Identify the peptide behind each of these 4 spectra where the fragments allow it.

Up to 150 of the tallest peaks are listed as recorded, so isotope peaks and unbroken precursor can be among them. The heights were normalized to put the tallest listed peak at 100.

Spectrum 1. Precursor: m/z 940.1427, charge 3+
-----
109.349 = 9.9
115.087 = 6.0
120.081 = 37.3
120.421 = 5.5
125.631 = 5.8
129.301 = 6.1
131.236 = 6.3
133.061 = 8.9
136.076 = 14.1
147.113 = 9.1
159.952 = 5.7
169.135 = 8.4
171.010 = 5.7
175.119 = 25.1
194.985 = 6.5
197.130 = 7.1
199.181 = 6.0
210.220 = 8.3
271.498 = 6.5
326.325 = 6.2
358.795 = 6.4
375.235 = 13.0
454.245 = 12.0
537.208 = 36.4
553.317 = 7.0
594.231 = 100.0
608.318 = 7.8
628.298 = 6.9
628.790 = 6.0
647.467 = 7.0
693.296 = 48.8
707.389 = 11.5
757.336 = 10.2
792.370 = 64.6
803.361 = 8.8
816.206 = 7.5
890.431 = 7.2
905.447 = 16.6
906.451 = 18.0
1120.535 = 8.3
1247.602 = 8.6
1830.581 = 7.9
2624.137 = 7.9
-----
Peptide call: TAPVWAVVFSPISESGADVLVVGSC[+57.0215]DR - 0.90
Matched intensity: 65%
Cleavages seen: 8 of 26
Order taken from the database: A2-S15, G16-V19, S24-D26
Assignments:
mz,ion
120.081,Imm-F
169.135,internal PV-CO
175.119,y1
197.130,internal PV
454.245,internal APVW
537.208,y4
594.231,y5
608.318,b6-H2O
693.296,y6
707.389,b7-H2O
792.370,y7
905.447,y8
906.451,y26³⁺
1247.602,y12

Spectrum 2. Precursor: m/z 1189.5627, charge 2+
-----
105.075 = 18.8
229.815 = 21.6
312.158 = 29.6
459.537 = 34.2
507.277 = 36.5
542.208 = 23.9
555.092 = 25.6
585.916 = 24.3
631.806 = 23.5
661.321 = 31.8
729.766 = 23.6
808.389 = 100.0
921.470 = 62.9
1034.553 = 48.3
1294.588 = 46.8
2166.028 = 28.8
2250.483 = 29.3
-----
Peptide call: EVPVDDDNTVEMIIFDVSGQR - 0.60
Assignments:
mz,ion
312.158,internal PVD
542.208,internal PVDDD
661.321,y6
808.389,y7
921.470,y8
1034.553,y9

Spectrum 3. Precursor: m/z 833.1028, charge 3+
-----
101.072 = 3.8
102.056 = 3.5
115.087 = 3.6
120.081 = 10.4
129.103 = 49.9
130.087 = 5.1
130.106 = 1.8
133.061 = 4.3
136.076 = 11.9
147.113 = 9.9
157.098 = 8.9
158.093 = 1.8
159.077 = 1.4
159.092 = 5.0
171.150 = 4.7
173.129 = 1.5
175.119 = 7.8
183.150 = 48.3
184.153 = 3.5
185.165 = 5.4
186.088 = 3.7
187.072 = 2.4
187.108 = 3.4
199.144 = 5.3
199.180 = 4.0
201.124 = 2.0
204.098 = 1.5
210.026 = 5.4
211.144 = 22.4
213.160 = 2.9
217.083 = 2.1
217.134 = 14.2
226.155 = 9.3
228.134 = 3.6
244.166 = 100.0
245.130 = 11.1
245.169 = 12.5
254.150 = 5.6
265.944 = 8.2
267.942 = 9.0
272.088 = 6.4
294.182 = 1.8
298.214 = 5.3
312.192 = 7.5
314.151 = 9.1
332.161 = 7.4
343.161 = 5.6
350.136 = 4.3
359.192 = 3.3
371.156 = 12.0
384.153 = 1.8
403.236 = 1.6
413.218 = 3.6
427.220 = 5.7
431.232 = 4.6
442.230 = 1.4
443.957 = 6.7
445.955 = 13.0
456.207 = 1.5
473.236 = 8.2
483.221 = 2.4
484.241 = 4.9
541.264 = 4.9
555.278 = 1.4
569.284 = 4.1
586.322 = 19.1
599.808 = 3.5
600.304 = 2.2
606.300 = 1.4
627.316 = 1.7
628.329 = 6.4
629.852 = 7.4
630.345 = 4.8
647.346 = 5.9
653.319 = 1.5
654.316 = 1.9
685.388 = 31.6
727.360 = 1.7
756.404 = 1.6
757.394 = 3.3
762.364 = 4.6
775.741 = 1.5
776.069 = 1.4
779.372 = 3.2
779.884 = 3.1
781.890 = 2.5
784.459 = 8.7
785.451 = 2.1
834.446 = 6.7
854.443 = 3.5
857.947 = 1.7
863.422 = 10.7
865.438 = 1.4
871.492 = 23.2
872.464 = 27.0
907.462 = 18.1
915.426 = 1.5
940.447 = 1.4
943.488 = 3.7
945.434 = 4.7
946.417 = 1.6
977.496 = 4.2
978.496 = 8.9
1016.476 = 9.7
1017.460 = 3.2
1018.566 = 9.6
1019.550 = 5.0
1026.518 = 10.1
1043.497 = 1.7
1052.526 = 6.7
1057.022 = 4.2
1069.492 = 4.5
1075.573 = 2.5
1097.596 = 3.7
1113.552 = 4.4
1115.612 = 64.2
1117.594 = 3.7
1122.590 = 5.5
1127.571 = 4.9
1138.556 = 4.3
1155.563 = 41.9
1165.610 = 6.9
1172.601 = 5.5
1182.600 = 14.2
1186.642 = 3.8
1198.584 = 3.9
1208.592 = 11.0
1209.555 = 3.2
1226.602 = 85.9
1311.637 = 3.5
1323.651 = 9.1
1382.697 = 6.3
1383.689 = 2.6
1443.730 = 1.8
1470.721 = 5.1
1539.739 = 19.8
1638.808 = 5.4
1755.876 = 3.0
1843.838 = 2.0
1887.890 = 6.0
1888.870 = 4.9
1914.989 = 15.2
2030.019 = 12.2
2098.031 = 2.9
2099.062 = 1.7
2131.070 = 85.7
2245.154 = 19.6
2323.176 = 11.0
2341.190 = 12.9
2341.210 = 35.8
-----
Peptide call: GVPLTDSIRNEEAPFSVVLNDPK - 0.99
Matched intensity: 56%
Cleavages seen: 19 of 22
Order taken from the database: G1-V2, S7-I8, N10-E11
Assignments:
mz,ion
102.056,Imm-E
120.081,Imm-F
129.103,a2
130.087,y1-NH3
130.106,a2+i
147.113,y1
157.098,b2
171.150,internal VV-CO
173.129,internal SI-CO
183.150,internal PL-CO
184.153,internal PL-CO+i
185.165,internal VL-CO
187.108,internal SV
199.144,internal VV
201.124,internal SI
211.144,internal PL
213.160,internal VL
217.083,internal TD
217.134,internal PF-CO
226.155,a3
228.134,internal LN
244.166,y2
245.130,internal PF
245.169,y2+i
254.150,b3
294.182,internal PLT-H2O
312.192,internal PLT
314.151,internal PFS-H2O
332.161,internal PFS
343.161,internal LND
359.192,y3
427.220,internal PLTD
431.232,internal PFSV
442.230,internal VLND
456.207,y4-NH3
473.236,y4
586.322,y5
685.388,y6
779.884,y14²⁺
784.459,y7
857.947,y15²⁺
871.492,y8
1018.566,y9
1057.022,y19-H2O²⁺
1097.596,y10-H2O
1115.612,y10
1122.590,y20²⁺
1127.571,b21²⁺
1182.600,b11
1186.642,y11
1382.697,b13
1383.689,b13+i
1914.989,y17
2030.019,y18
2131.070,y19
2323.176,y21-H2O
2341.210,y21

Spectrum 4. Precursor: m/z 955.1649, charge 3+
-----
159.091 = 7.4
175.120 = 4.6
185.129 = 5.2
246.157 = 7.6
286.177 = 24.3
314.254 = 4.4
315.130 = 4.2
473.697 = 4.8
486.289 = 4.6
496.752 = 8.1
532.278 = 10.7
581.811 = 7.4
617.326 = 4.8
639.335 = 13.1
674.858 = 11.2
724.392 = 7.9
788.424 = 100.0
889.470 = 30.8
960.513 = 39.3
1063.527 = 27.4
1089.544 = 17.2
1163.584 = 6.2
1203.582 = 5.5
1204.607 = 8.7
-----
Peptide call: ALTPPGLQEAIDAAVAAANEATPSSATVAR - 0.90
Matched intensity: 64%
Cleavages seen: 8 of 29
Order taken from the database: A1-L2, P4-N19, P23-V28
Assignments:
mz,ion
175.120,y1
185.129,b2
246.157,y2
286.177,b3
315.130,internal ANE
788.424,y8
889.470,y9
960.513,y10
1089.544,y11

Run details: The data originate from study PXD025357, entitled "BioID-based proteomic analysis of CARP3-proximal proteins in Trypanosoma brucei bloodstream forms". Origin (species): Trypanosoma brucei. Protease: trypsin. Instrument of acquisition: Q Exactive. Charge deconvolution was applied to those fragments whose charge was readable.